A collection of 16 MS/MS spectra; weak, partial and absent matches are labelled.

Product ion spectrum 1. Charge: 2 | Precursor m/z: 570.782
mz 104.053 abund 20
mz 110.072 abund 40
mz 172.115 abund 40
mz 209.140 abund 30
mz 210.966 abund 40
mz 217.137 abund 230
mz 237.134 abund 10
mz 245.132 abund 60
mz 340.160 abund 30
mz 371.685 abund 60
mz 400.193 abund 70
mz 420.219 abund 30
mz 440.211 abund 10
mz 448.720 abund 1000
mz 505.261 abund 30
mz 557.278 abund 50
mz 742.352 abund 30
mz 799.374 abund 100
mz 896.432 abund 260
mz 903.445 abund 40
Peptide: MLPGGGAHGSTR (prob. 99%)
Theoretical neutral mass: 1139.5506 Da
Specificity: one end was not made by the enzyme
Ions assigned:
ion	m/z
y4+	420.219
y5+	557.278
y8+	742.352
y8++	371.685
y9+	799.374
y9++	400.193
y10+	896.432
y10++	448.720
y11++	505.261
b2+	245.132
y10-NH3++	440.211
a2+	217.137
int PGGGA	340.160
Imm-M	104.053
Imm-H	110.072

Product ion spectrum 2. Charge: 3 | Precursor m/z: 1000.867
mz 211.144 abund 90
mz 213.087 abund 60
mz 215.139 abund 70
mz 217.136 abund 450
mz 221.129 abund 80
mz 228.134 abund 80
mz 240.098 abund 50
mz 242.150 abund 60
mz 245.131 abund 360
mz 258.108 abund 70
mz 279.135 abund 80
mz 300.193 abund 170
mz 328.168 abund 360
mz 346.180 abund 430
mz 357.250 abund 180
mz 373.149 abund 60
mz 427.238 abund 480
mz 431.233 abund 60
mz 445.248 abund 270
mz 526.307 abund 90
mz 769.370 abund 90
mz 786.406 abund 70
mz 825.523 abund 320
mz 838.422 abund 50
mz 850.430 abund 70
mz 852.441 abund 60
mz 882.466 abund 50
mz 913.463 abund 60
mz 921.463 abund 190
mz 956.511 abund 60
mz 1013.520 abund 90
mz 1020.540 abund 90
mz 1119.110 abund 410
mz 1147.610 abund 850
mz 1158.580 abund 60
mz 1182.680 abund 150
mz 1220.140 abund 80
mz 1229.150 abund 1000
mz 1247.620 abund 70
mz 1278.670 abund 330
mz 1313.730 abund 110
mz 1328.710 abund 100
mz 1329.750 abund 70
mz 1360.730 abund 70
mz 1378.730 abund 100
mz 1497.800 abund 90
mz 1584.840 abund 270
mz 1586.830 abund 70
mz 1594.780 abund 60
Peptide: MITVVYGPDLVN[Deamidated]ISHLNLVAFQEEVAK (prob. 90%)
Theoretical neutral mass: 2999.5678 Da
Ions assigned:
ion	m/z
y7+	850.430
y8+	921.463
y9+	1020.540
y12+	1360.730
y13+	1497.800
y14+	1584.840
y17++	956.511
y20++	1119.110
y21++	1147.610
y22++	1229.150
y23++	1278.670
y25++	1378.730
b2+	245.131
b3+	346.180
b4+	445.248
y3-NH3+	300.193
y22-H2O++	1220.140
b3-H2O+	328.168
b4-H2O+	427.238
b5-H2O+	526.307
a2+	217.136
int PD	213.087
int IT	215.139
int LN	228.134
int QE-H2O	240.098
int QE	258.108

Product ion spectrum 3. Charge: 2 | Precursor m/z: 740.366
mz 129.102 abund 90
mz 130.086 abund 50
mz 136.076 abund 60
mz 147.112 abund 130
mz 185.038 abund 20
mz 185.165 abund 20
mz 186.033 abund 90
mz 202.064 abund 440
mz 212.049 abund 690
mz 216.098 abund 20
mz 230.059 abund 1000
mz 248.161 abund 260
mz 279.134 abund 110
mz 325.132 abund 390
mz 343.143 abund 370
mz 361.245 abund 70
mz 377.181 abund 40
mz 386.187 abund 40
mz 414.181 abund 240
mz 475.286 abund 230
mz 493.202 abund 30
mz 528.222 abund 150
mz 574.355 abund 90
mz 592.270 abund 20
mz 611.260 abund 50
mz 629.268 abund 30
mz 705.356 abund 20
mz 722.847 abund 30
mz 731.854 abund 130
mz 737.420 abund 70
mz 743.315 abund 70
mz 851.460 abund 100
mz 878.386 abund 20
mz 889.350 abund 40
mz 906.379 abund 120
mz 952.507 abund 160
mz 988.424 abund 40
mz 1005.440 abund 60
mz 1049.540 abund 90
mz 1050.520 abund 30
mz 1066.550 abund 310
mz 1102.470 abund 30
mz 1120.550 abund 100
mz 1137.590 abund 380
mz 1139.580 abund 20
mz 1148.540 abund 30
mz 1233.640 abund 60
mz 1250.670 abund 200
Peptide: TESPSQEFVNITK (prob. 65%)
Ions assigned:
ion	m/z
y1+	147.112
y2+	248.161
y3+	361.245
y4+	475.286
y5+	574.355
b8+	906.379
b9+	1005.440
y1-H2O+	129.102
y1-NH3+	130.086
b8-NH3+	889.350
b9-NH3+	988.424
b10-NH3+	1102.470
a8+	878.386
p-NH3++	731.854

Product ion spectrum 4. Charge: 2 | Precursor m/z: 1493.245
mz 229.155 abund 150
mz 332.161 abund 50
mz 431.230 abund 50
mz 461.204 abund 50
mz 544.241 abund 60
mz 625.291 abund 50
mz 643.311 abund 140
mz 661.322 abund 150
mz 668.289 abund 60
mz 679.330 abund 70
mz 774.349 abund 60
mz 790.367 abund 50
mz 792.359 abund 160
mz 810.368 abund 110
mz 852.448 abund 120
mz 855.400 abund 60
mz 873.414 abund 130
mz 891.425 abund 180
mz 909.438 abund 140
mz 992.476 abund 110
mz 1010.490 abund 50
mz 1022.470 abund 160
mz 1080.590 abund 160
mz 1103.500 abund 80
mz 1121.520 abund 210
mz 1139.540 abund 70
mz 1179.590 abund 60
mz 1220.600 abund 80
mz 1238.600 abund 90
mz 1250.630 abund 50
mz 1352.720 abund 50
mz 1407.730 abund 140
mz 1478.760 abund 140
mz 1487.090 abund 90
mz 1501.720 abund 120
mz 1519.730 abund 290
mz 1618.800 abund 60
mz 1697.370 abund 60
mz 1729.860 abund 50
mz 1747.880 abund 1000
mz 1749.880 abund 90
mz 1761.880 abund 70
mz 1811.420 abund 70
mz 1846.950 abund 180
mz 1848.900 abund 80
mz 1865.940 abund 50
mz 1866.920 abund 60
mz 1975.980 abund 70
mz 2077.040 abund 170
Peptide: TFTVTEMVTEVPGDAPTEPEKPEASIPL (prob. 90%)
Theoretical neutral mass: 2984.4576 Da
Specificity: one end was not made by the enzyme
Ions assigned:
ion	m/z
y2+	229.155
y10+	1080.590
y13+	1407.730
y14+	1478.760
y17+	1747.880
y18+	1846.950
y19+	1975.980
y20+	2077.040
b6+	679.330
b7+	810.368
b8+	909.438
b9+	1010.490
b10+	1139.540
b11+	1238.600
y17-H2O+	1729.860
b3-H2O+	332.161
b4-H2O+	431.230
b6-H2O+	661.322
b7-H2O+	792.359
b8-H2O+	891.425
b9-H2O+	992.476
b10-H2O+	1121.520
b11-H2O+	1220.600
int VTEM	461.204

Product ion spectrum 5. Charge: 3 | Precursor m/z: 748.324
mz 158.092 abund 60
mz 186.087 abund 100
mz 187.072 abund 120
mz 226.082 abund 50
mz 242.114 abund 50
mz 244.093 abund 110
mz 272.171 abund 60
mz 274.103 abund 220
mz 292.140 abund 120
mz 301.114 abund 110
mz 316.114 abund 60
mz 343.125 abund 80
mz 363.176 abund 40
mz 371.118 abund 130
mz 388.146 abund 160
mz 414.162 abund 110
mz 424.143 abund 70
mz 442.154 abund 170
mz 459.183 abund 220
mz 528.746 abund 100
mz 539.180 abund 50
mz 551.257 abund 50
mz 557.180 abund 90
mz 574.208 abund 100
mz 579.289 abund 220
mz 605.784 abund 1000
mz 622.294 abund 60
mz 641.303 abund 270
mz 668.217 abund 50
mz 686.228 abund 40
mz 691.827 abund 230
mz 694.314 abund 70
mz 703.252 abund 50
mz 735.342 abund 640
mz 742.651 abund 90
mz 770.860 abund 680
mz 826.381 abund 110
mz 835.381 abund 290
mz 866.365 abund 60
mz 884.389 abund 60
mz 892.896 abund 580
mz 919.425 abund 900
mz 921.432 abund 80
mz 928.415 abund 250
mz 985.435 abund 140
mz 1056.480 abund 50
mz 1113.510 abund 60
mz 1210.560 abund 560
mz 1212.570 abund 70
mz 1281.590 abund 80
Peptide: SGENADEASTAPGHPQDGSYPR (prob. 99%)
Theoretical neutral mass: 2241.9523 Da
Specificity: one end was not made by the enzyme
Ions assigned:
ion	m/z
y2+	272.171
y5+	579.289
y6+	694.314
y8+	919.425
y9+	1056.480
y9++	528.746
y10+	1113.510
y11+	1210.560
y11++	605.784
y12+	1281.590
y12++	641.303
y13++	691.827
y14++	735.342
y15++	770.860
y16++	835.381
y17++	892.896
y18++	928.415
y19++	985.435
b3+	274.103
b4+	388.146
b5+	459.183
b6+	574.208
b7+	703.252
y1-NH3+	158.092
y16-H2O++	826.381
y17-NH3++	884.389
b4-NH3+	371.118
b5-NH3+	442.154
b6-NH3+	557.180
b7-NH3+	686.228
p-NH3+++	742.651
int NA	186.087
int GE	187.072
int EN-H2O	226.082
int EN	244.093
int PGH	292.140
int GEN	301.114
int ADE	316.114
int HPQ	363.176

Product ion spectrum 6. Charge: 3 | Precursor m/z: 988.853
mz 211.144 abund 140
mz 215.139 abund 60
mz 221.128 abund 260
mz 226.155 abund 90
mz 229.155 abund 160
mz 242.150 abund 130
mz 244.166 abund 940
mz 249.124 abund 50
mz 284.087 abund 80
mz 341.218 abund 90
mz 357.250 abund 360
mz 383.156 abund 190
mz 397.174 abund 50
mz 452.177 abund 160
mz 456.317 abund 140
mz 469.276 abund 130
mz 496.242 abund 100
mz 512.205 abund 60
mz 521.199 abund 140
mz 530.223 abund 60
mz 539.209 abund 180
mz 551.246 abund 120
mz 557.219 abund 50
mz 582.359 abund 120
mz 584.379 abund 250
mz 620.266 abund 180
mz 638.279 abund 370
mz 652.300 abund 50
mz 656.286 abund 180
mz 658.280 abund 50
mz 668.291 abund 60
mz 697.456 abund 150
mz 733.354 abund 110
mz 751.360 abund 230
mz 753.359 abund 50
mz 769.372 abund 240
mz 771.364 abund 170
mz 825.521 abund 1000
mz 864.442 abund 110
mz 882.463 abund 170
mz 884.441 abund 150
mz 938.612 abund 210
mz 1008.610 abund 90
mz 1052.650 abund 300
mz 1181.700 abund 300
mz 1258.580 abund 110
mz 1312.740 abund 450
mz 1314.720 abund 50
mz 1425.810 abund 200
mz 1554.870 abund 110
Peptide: N[Ammonia-loss]EGVSSVLLGASNAEQLMENIGAIQVLPK (prob. 70%)
Ions assigned:
ion	m/z
y2+	244.166
y3+	357.250
y4+	456.317
y5+	584.379
y6+	697.456
y8+	825.521
y9+	938.612
y10+	1052.650
y11+	1181.700
y12+	1312.740
y13+	1425.810
b3+	284.087
b4+	383.156
b6+	557.219
b7+	656.286
b8+	769.372
b9+	882.463
y2-H2O+	226.155
b5-H2O+	452.177
b6-H2O+	539.209
b7-H2O+	638.279
b8-H2O+	751.360
b9-H2O+	864.442
int LP	211.144
int QL	242.150
int IQV	341.218

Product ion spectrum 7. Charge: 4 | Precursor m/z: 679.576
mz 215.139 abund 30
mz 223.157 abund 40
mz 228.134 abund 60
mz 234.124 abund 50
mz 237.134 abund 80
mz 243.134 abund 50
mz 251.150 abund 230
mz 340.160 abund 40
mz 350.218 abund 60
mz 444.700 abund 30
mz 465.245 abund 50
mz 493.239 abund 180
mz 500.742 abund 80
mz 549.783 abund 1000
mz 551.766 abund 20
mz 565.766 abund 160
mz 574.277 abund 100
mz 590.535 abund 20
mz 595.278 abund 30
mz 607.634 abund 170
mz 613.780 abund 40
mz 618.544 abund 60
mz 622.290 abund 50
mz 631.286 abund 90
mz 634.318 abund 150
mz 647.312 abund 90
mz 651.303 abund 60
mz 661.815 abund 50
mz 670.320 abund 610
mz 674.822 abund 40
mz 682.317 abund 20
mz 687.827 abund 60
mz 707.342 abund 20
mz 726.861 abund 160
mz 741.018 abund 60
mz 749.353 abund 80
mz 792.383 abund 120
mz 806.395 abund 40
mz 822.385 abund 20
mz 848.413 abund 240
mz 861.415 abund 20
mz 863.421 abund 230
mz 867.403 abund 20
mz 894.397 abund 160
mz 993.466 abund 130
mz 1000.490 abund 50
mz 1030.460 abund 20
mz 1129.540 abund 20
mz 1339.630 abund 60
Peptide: LENHTSPDVHMLPGGGAHGSTRDQSI at M+2 (prob. 99%)
Theoretical neutral mass: 2712.2674 Da
Ions assigned:
ion	m/z
y7+	806.395
y8+	863.421
y9+	1000.490
y9++	500.742
y14+	1339.630
y14++	670.320
y15++	726.861
y16++	792.383
y17+++	574.277
y24++++	618.544
y25+++	867.403
b2+	243.134
b5+	595.278
b6+	682.317
b8+	894.397
b9+	993.466
b10++	565.766
b11++	631.286
b12++	687.827
y14-NH3++	661.815
a2+	215.139
p-NH3++++	674.822
int VH	237.134
int PGGGA	340.160

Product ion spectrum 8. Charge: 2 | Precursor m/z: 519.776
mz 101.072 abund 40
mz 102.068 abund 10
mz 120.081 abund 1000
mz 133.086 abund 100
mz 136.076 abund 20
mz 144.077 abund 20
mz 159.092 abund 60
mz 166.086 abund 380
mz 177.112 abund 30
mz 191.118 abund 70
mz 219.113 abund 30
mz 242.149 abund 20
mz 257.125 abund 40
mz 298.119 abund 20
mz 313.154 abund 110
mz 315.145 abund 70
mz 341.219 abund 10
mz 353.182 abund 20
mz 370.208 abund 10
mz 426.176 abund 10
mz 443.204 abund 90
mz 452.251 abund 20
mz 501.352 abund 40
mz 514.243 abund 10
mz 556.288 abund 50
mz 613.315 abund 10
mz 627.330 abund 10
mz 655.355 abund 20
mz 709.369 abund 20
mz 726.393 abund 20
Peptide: WQQIVAFF (prob. 99%)
Theoretical neutral mass: 1037.5335 Da
Specificity: one end was not made by the enzyme
Ions assigned:
ion	m/z
y1+	166.086
y2+	313.154
b2+	315.145
b3+	443.204
b4+	556.288
b5+	655.355
b6+	726.393
b2-NH3+	298.119
b3-NH3+	426.176
b6-NH3+	709.369
int AF-CO	191.118
int AF	219.113
int QI	242.149
int QQ	257.125
int QIV	341.219
int QQI	370.208
Imm-Q	101.072
Imm-F	120.081
Imm-W	159.092

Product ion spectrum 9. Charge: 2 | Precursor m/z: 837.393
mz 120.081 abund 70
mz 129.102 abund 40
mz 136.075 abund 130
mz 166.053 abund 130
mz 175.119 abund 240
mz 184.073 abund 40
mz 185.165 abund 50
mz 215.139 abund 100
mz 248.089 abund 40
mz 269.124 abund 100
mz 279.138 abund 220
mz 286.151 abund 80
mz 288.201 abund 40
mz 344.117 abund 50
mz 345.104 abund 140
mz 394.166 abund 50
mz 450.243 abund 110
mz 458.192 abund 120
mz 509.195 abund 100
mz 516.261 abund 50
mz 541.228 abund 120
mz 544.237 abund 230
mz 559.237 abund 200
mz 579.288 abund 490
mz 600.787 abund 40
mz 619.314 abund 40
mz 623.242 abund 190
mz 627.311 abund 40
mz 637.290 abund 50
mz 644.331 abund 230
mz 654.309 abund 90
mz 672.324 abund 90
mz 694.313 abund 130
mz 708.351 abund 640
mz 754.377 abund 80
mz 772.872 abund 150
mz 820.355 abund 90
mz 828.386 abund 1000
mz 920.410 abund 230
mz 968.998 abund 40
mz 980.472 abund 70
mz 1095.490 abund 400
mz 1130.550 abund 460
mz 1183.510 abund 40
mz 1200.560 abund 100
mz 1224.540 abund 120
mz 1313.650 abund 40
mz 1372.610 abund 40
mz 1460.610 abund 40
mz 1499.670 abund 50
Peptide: EEERPLPEN[Deamidated]EFQR (prob. 99%)
Theoretical neutral mass: 1672.7693 Da
Ions assigned:
ion	m/z
y1+	175.119
y3+	450.243
y4+	579.288
y5+	694.313
y7+	920.410
y9+	1130.550
y11++	708.351
y12++	772.872
b4+	544.237
b6+	754.377
b8+	980.472
b9+	1095.490
b10+	1224.540
b12+	1499.670
y2-NH3+	286.151
p-H2O++	828.386
Imm-F	120.081

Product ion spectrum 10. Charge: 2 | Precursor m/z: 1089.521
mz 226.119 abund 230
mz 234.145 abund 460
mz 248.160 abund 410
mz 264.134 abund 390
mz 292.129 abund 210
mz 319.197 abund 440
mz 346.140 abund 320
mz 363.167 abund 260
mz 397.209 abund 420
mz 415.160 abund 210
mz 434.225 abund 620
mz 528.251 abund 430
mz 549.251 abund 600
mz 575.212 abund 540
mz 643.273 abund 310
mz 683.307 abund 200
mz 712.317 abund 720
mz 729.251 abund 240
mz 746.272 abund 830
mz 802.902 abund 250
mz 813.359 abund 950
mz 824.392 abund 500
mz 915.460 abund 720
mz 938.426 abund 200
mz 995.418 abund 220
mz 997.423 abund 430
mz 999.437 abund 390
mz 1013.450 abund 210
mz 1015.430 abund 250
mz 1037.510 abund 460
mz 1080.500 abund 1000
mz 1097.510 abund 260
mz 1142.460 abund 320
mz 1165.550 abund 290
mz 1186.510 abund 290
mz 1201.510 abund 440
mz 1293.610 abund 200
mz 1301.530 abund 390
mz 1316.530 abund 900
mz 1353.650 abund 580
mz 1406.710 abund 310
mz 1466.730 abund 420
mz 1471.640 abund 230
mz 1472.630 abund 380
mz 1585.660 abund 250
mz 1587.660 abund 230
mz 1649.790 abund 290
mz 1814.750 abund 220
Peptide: SSSSPQHLNVQQLQDMYSK at M+1 (prob. 99%)
Theoretical neutral mass: 2176.0219 Da
Ions assigned:
ion	m/z
y2+	234.145
y3+	397.209
y4+	528.251
y5+	643.273
y11+	1353.650
y12+	1466.730
b8+	824.392
b9+	938.426
b10+	1037.510
b11+	1165.550
b12+	1293.610
b13+	1406.710
b15+	1649.790
p-NH3++	1080.500

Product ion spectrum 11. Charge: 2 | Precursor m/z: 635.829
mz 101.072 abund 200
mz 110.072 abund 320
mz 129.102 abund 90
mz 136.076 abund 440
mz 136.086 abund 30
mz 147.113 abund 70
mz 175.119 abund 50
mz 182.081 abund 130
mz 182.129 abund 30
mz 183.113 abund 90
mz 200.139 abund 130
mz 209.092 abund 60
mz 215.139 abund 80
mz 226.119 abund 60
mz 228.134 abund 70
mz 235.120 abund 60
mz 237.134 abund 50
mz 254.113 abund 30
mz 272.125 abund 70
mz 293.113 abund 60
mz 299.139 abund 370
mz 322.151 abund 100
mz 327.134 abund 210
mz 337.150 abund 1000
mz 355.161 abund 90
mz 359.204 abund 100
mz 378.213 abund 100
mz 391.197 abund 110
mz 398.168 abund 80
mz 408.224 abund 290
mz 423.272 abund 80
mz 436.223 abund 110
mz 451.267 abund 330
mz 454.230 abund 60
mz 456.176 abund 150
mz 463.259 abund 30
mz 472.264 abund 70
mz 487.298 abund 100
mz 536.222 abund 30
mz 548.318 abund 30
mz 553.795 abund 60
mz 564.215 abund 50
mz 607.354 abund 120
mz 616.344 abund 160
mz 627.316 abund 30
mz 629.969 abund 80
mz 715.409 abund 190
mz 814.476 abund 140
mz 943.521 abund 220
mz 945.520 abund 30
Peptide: YYEVVEKPSR at M+1 (prob. 99%)
Theoretical neutral mass: 1268.6401 Da
Ions assigned:
ion	m/z
y1+	175.119
y3+	359.204
y4+	487.298
y5+	616.344
y6+	715.409
y7+	814.476
y8+	943.521
y8++	472.264
y9++	553.795
b2+	327.134
b3+	456.176
y8-H2O++	463.259
a2+	299.139
Imm-Y	136.076

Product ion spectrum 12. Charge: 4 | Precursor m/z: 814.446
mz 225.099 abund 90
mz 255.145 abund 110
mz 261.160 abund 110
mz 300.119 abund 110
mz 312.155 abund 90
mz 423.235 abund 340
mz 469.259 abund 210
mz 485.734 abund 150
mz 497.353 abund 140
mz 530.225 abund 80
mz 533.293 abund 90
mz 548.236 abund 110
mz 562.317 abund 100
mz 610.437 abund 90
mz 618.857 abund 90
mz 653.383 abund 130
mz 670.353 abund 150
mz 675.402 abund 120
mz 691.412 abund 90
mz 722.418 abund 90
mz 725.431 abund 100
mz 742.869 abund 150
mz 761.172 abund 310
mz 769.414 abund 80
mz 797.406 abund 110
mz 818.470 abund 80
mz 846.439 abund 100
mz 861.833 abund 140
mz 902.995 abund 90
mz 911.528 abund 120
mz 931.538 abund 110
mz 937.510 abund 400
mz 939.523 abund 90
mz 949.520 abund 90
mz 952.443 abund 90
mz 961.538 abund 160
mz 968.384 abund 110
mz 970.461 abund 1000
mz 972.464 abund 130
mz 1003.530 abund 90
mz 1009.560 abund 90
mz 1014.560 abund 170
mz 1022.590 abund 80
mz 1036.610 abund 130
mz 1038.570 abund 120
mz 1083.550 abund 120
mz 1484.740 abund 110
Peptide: VDPVNFKLLSHSLLVTLASHLPSDFTPAVH (prob. 60%)
Ions assigned:
ion	m/z
y2+	255.145
y4+	423.235
y9+	970.461
y9++	485.734
y10+	1083.550
y16++	846.439
b3+	312.155
y9-H2O+	952.443
int PSD	300.119
int PSDFT	548.236

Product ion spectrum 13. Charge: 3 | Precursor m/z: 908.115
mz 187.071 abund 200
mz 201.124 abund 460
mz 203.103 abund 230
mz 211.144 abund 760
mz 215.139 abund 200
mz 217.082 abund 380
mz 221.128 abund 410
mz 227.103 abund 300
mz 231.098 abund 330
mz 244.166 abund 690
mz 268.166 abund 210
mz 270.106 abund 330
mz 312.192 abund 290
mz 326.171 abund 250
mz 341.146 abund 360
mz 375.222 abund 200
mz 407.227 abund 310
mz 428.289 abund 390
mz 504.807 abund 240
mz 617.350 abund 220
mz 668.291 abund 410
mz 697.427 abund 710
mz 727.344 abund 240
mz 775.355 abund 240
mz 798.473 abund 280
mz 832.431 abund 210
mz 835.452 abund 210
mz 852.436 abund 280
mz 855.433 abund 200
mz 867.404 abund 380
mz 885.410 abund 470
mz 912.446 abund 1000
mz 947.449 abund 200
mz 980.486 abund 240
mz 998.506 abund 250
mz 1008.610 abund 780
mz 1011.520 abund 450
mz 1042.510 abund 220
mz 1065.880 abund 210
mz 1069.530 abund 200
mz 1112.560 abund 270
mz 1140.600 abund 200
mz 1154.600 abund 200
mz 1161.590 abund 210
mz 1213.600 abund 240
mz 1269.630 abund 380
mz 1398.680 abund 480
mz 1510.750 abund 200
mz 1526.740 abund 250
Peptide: SIPASFWWATITM[Oxidation]TTVGYGDIYPK at M+1 (prob. 85%)
Theoretical neutral mass: 2720.3196 Da
Ions assigned:
ion	m/z
y2+	244.166
y3+	407.227
y7+	855.433
y8+	912.446
y9+	1011.520
y10+	1112.560
y11+	1213.600
b2+	201.124
int PASFWW	775.355

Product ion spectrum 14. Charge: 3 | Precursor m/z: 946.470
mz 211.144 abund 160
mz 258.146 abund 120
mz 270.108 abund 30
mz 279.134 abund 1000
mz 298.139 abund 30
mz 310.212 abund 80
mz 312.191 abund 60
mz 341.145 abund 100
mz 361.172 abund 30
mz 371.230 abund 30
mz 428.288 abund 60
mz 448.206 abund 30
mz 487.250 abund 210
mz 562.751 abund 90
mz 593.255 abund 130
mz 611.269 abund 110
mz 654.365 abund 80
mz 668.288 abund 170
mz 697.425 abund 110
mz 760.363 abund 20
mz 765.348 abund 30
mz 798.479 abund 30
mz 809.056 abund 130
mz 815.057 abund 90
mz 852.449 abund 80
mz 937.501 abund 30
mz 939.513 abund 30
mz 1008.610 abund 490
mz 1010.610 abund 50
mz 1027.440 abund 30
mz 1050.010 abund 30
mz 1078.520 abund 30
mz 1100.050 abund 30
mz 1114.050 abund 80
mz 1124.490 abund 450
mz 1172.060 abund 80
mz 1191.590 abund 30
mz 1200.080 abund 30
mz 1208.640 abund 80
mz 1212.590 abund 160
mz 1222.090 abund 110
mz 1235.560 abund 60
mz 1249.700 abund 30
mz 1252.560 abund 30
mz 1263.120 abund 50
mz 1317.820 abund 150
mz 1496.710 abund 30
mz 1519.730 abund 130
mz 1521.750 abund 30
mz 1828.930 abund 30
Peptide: SGIIDPGSIVTVSVM[Oxidation]LQPFDYDPNEK (prob. 75%) or SGIIDP[Oxidation]GSIVTVSVMLQPFDYDPNEK (prob. 10%)
The site of the modification is ambiguous.
Ions assigned under the best match:
ion	m/z
y4+	487.250
y6+	765.348
y8+	1027.440
y9+	1124.490
y9++	562.751
y10+	1252.560
b3+	258.146
b4+	371.230
b10+	939.513
b13-H2O+	1208.640
int DPG	270.108
int PNE	341.145

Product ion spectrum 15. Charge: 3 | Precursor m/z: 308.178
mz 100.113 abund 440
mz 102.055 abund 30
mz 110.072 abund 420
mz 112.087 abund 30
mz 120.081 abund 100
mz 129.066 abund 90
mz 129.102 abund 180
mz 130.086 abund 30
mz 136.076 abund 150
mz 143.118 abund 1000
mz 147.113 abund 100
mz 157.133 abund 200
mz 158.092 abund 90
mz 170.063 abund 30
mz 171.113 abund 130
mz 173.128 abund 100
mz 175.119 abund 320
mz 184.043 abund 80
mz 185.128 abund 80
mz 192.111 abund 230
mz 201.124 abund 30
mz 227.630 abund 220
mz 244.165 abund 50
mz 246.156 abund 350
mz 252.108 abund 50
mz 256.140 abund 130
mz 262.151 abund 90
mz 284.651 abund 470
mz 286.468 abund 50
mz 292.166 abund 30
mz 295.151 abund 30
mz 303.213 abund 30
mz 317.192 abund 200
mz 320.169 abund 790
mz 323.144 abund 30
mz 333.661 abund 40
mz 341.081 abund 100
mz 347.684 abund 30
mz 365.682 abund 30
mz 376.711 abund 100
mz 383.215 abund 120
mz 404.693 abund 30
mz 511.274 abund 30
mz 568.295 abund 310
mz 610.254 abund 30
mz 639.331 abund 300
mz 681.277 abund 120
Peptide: GLIAGGHAAR (prob. 99%)
Theoretical neutral mass: 921.5144 Da
Specificity: one end was not made by the enzyme
Ions assigned:
ion	m/z
y1+	175.119
y2+	246.156
y3+	317.192
y4++	227.630
y5+	511.274
y5++	256.140
y6+	568.295
y6++	284.651
y7+	639.331
y7++	320.169
y8++	376.711
b2+	171.113
y1-NH3+	158.092
a2+	143.118
int AG	129.066
int IA-CO	157.133
int IA	185.128
int GGH	252.108
int AGGH	323.144
Imm-H	110.072
Imm-R-NH3	112.087

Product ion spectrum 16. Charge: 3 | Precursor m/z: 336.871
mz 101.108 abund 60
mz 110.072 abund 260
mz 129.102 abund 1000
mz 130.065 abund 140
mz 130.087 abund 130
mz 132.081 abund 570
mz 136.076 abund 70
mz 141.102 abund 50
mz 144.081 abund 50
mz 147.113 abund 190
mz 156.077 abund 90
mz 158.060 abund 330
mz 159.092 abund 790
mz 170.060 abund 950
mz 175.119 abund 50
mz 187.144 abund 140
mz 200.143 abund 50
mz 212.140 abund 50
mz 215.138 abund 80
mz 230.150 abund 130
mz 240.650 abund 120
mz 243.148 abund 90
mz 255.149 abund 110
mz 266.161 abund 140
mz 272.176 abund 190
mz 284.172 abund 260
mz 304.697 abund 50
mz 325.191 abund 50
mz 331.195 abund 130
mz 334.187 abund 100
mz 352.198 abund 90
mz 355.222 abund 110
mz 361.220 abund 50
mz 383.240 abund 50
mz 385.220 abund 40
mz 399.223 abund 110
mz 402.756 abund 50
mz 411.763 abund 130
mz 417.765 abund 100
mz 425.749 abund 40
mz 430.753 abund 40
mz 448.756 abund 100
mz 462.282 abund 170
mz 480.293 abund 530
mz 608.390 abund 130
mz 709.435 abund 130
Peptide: WITKPVHK (prob. 99%)
Theoretical neutral mass: 1007.5916 Da
Specificity: one end was not made by the enzyme
Ions assigned:
ion	m/z
y1+	147.113
y2+	284.172
y3+	383.240
y4+	480.293
y4++	240.650
y5+	608.390
y5++	304.697
y6+	709.435
y6++	355.222
y7++	411.763
y1-H2O+	129.102
y1-NH3+	130.087
y2-H2O+	266.161
y4-H2O+	462.282
y7-H2O++	402.756
a2+	272.176
p-NH3+++	331.195
int PVH	334.187
Imm-K	101.108
Imm-H	110.072
Imm-W	159.092

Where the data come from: The material is from Mus musculus. For digestion, trypsin was used. Spectra from Q Exactive.